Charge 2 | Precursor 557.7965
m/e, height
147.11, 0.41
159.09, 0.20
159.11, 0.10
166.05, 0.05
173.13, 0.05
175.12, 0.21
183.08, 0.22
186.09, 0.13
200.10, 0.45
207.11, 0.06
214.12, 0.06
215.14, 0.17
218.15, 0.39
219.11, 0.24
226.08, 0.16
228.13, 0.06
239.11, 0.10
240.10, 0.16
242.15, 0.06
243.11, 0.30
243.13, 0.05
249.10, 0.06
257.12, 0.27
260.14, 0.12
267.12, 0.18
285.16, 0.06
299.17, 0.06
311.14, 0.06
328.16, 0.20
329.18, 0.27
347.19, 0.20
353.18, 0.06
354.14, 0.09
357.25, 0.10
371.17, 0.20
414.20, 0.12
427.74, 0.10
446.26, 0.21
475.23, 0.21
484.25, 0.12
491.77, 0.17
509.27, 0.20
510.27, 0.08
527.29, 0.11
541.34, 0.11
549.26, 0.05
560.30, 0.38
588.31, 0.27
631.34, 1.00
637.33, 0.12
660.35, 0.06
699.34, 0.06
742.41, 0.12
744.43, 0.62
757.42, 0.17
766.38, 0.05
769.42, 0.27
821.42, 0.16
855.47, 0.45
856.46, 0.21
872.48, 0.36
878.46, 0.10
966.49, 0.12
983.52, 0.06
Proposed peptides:
- (+43.01)-AQQLANVEAK	85%
Molecular formula: C46H79N15O17
Calculated mass: 1113.5778 Da
Error: +0.5 ppm
Matched intensity: 54%
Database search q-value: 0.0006
Protein match: Major vault protein (Mvp, Q62667)
Organism: Rattus norvegicus
Observed mass: 1113.578 Da
Order not shown by the fragments: A1-Q2
Fragment assignments: 147.11 y1; 186.09 internal AN; 214.12 internal NV; 218.15 y2; 226.08 b2-NH3; 242.15 internal QL; 243.11 b2; 257.12 internal QQ; 285.16 internal ANV; 299.17 internal LAN; 329.18 y3-H2O; 347.19 y3; 354.14 b3-NH3; 371.17 b3; 414.20 internal ANVE; 427.74 y8-H2O^2; 446.26 y4; 484.25 b4; 491.77 y9-H2O^2; 560.30 y5; 631.34 y6; 744.43 y7; 855.47 y8-NH3; 872.48 y8; 983.52 y9-NH3

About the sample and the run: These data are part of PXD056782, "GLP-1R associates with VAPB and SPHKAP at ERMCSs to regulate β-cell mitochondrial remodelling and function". The sample material stems from Rattus norvegicus. Conditions of this sample: material: beta cell line (insulinoma cells); extract: anti-FLAG co-immunoprecipitate, on-bead tryptic digest. Digestion enzyme: trypsin. Setup: Q Exactive, HCD.